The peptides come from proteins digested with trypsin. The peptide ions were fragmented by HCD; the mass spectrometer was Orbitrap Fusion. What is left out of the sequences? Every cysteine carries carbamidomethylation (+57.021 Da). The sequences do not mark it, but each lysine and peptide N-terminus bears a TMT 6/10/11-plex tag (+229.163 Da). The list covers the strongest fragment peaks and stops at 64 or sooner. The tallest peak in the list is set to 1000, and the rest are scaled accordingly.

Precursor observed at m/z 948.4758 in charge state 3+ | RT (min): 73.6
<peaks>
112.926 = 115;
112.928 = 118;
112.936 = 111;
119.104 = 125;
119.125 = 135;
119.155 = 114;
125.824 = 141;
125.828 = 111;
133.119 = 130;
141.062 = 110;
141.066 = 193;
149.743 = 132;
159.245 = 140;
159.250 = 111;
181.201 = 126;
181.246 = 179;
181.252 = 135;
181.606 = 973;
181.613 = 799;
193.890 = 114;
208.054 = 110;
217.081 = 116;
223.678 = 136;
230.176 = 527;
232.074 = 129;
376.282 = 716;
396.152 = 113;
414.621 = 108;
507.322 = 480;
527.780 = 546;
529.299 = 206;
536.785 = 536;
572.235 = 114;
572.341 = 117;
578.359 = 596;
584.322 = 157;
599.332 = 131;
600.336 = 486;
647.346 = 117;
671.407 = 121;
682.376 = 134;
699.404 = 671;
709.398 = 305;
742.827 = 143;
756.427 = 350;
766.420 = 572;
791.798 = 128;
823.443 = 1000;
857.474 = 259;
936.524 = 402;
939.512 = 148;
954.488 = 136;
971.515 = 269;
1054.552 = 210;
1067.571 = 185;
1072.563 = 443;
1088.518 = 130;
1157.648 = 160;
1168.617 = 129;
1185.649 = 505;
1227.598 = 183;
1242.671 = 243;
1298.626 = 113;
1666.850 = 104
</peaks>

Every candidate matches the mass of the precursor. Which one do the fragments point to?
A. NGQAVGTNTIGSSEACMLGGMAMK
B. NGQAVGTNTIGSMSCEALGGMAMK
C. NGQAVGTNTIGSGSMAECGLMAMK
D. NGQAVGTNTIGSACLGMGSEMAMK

A.

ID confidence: 99%
Labelled peaks:
217.081 int. SE
232.074 int. AC
376.282 y1
507.322 y2
529.299 b3
572.341 a4
578.359 y3
600.336 b4
671.407 a5
682.376 b5-NH3
699.404 b5
709.398 y4
756.427 b6
766.420 y5
823.443 y6
857.474 b7
936.524 y7
954.488 b8-NH3
971.515 b8
1054.552 b9-H2O
1067.571 y8
1072.563 b9
1157.648 a10
1168.617 b10-NH3
1185.649 b10
1227.598 y9
1242.671 b11
1298.626 y10